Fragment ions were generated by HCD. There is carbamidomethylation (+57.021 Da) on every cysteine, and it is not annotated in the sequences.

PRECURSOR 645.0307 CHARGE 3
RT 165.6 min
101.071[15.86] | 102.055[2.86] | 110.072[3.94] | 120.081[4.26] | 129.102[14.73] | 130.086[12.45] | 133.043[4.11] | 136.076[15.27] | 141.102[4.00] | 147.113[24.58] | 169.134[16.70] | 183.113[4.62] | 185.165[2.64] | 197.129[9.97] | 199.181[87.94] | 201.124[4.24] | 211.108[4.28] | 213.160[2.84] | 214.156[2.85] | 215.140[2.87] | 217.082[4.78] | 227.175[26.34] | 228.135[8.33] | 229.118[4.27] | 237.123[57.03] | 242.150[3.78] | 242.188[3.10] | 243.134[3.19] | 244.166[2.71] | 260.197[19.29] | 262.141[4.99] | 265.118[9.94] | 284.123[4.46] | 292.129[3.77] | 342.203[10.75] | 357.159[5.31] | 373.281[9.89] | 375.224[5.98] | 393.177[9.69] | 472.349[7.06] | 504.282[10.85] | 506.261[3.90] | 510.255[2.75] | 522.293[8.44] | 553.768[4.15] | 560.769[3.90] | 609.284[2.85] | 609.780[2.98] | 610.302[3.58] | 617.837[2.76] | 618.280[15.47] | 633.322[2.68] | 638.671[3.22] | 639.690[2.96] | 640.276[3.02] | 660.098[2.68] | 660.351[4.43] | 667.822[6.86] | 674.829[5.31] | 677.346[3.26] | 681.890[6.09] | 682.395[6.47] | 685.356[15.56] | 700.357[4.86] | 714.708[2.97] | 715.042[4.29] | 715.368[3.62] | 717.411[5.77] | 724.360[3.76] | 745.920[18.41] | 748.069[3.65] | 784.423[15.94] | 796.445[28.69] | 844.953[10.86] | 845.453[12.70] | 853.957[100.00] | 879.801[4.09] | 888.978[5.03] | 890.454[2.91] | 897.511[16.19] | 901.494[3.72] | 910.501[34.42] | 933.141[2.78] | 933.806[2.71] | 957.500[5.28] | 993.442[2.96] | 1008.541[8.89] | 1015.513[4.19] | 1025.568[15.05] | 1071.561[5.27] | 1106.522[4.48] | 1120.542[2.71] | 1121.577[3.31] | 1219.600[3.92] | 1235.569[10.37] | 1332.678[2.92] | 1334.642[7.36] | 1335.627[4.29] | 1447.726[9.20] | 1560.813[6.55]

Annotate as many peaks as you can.
147.113 = y1 | 260.197 = y2 | 373.281 = y3 | 472.349 = y4 | 681.890 = y12++ | 717.411 = y13++ | 745.920 = y14++ | 796.445 = y15++ | 853.957 = y16++ | 910.501 = y17++ | 227.175 = b2 | 342.203 = b3 | 1219.600 = b12 | 610.302 = b12++ | 1332.678 = b13 | 1560.813 = b15 | 129.102 = y1-H2O | 130.086 = y1-NH3 | 242.188 = y2-H2O | 844.953 = y16-H2O++ | 845.453 = y16-NH3++ | 901.494 = y17-H2O++ | 199.181 = a2 | 185.165 = internal-VL-CO | 201.124 = internal-LD-CO | 213.160 = internal-VL | 215.140 = internal-LE-CO | 217.082 = internal-DT | 229.118 = internal-LD | 243.134 = internal-LE | 102.055 = E immonium | 136.076 = Y immonium | 682.395 = y12++ isotope

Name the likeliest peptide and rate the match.
ILDTGAAGRNSYLEVLLK
Match probability: 99%